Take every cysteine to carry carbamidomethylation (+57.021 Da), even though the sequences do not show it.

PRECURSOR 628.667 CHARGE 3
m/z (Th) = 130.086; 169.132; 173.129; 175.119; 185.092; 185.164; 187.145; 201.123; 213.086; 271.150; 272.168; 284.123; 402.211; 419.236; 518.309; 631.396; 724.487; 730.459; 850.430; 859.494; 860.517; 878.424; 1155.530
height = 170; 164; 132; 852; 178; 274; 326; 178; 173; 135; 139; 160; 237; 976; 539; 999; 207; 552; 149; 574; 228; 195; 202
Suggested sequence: NRPHGGTSAFEVLVPFR 99%
Modifications: none
Monoisotopic mass: 1882.9802 Da
Matched intensity: 67%
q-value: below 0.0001
Ion assignments:
y1: 175.119
b2: 271.150
y3-NH3: 402.211
y3: 419.236
y4: 518.309
y5: 631.396
y6: 730.459
a9: 850.430
y7: 859.494
b9: 878.424

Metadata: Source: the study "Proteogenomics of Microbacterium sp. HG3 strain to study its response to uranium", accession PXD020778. Derived from Microbacterium sp. Sample conditions: strain: HG3. The digestion used trypsin. Instrument of acquisition: Q Exactive HF.